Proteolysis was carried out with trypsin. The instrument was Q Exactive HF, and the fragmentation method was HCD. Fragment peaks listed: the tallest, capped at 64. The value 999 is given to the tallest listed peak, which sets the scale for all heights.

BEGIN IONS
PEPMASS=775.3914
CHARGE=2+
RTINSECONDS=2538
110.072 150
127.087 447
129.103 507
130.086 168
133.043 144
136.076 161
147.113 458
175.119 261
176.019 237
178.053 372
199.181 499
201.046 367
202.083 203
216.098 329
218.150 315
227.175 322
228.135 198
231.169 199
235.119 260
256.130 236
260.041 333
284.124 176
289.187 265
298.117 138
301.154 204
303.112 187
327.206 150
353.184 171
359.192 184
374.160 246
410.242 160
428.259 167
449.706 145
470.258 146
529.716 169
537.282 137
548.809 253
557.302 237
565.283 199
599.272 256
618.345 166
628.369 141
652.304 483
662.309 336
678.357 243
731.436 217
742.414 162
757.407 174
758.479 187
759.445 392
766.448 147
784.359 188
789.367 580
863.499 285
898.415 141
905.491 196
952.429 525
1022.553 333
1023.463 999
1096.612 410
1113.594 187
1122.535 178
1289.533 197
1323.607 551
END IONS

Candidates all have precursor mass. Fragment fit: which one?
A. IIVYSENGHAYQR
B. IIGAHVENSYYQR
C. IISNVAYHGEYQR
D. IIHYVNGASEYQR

Answer: C

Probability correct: 0.99
Marked peaks: 110.07 (Imm-H), 136.08 (Imm-Y), 175.12 (y1+), 199.18 (a2+), 227.18 (b2+), 301.15 (SNV internal), 410.24 (b4-H2O+), 652.30 (y5+), 662.31 (y11++), 789.37 (y6+), 952.43 (y7+), 1023.46 (y8+), 1122.54 (y9+), 1323.61 (y11+)
Further peaks fit a co-eluting peptide: ALQDHLKNPEIAAK (2+, m/z 774.43): 147.11 (y1+), 218.15 (y2+), 289.19 (y3+), 628.37 (y6+), 678.36 (b6+), 742.41 (y7+)